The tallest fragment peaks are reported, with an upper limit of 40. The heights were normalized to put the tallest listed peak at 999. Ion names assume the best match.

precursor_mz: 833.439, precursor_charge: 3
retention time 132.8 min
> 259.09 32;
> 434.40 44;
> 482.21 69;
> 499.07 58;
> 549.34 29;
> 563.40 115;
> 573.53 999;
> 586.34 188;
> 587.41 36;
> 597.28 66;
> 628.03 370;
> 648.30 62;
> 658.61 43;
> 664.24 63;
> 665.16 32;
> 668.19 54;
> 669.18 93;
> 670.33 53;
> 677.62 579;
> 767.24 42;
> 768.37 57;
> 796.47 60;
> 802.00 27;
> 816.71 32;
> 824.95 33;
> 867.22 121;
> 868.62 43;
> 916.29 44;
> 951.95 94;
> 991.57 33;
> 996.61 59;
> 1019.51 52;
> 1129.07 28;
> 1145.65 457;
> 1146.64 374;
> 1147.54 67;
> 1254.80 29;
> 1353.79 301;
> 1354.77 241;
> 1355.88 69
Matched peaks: 482.21 is y5, 597.28 is y6 +D, 767.24 is y8 +VA, 1145.65 is y12, 573.53 is y12++, 586.34 is b4, 796.47 is b6 +PL, 996.61 is b8 +AE, 563.40 is b9++ +E, 628.03 is b10++ +E, 1353.79 is b11 +V, 677.62 is b11++, 916.29 is b16++, 951.95 is b17++ +A, 587.41 is b4 iso1, 1146.64 is y12 iso1, 1354.77 is b11 iso1
Interpretation: (tmt)-DVAAPLAEEEVPPALVADPAASH
Certainty: 0.99
PTMs: a TMT 6/10/11-plex tag on the N-terminus
Calculated monoisotopic mass: 2497.2903 Da
Share of listed intensity explained: 78%
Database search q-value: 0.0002

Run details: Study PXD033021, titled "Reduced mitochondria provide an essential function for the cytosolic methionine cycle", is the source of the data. Organism(s): Paratrimastix pyriformis. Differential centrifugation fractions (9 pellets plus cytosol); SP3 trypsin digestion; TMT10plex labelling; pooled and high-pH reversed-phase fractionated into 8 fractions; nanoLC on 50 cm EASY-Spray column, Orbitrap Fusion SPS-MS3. Recorded for this sample: material: cells; tmt channels: differential centrifugation subcellular fractions (LOPIT). Protease: trypsin. Acquisition details: instrument Orbitrap Fusion, fragmentation CID. The fragment scans are low resolution (about ±0.5 m/z).